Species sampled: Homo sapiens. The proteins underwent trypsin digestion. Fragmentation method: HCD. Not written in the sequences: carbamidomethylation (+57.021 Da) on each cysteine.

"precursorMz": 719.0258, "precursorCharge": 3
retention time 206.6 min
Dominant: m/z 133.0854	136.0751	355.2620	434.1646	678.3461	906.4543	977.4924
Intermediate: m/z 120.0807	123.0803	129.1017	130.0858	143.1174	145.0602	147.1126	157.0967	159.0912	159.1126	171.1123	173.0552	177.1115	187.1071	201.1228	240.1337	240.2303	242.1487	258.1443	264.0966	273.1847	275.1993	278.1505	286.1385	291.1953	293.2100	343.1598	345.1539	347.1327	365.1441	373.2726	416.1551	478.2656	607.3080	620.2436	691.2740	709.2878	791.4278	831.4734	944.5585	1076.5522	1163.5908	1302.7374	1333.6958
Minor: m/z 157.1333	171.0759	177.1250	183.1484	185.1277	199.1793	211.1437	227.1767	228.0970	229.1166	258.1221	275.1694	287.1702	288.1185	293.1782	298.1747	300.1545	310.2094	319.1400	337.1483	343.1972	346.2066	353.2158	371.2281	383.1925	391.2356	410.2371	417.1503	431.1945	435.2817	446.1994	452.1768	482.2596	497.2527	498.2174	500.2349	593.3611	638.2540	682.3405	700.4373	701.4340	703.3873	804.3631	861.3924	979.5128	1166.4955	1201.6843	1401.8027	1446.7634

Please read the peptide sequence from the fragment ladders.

Charge 3+ and m/z 719.0258 put the neutral mass of the precursor at 2154.056 Da.

y ladder as read from the C-terminus, with water plus a proton (19.018) as the base:
y1 147.1126: +128.0948 = K
y2 278.1505: +131.0379 = M
y3 391.2356: +113.0851 = L/I
y4 478.2656: +87.0300 = S
y5 607.3080: +129.0424 = E
y6 678.3461: +71.0381 = A
y7 791.4278: +113.0817 = L/I
y8 906.4543: +115.0265 = D
y9 977.4924: +71.0381 = A
y10 1076.5522: +99.0598 = V
y11 1163.5908: +87.0386 = S
y13 1333.6958: +170.1050 = a gap, perhaps A + V, or G + L/I
Gap from the last y ion to MH+: 821.37 = a stretch of undetermined residues

Here is the b series, read from the N-terminus and starting from a proton (1.007):
b? 264.0966: +263.0893 = a stretch of undetermined residues
b? 365.1441: +101.0475 = T
b? 452.1768: +87.0327 = S
b? 638.2540: +186.0772 = W
b? 709.2878: +71.0338 = A

Across the two ladders, b 709.2878 to the complement of y 1333.6958: 113.09 = L/I

Reading, N- to C-terminus: [263.0893]TSWAL[170.1050]SVADLAESLMK (unresolved stretches are given as masses). Each L may be isoleucine.

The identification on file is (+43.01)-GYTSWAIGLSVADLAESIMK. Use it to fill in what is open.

263.0893 = (+43.01)-GY (calculated 263.091)
170.1050 = GL (calculated 170.106)
The whole peptide comes to 2154.067 Da, against 2154.056 measured.

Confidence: 99%
Marked peaks: 129.10 is y1-H2O+, 130.09 is y1-NH3+, 136.08 is Y immonium, 143.12 is int(IG-CO), 147.11 is y1+, 157.13 is int(AI-CO), 159.09 is W immonium, 159.11 is int(SV-CO), 171.11 is int(IG), 185.13 is int(AI), 187.11 is int(SV), 201.12 is int(LS), 229.12 is int(DL), 240.13 is int(GLS-H2O), 242.15 is int(AIG), 258.12 is int(WA), 258.14 is int(GLS), 264.10 is b2+, 278.15 is y2+, 286.14 is int(VAD), 288.12 is int(AES), 300.15 is int(ADL), 337.15 is a3+, 345.15 is int(SWA), 347.13 is b3-H2O+, 365.14 is b3+, 371.23 is int(IGLS), 391.24 is y3+, 434.16 is b4-H2O+, 446.20 is int(TSWA), 452.18 is b4+, 478.27 is y4+, 607.31 is y5+, 620.24 is b5-H2O+, 638.25 is b5+, 678.35 is y6+, 691.27 is b6-H2O+, 709.29 is b6+, 791.43 is y7+, 804.36 is b7-H2O+, 861.39 is b8-H2O+, 906.45 is y8+, 977.49 is y9+, 1076.55 is y10+, 1163.59 is y11+, 1333.70 is y13+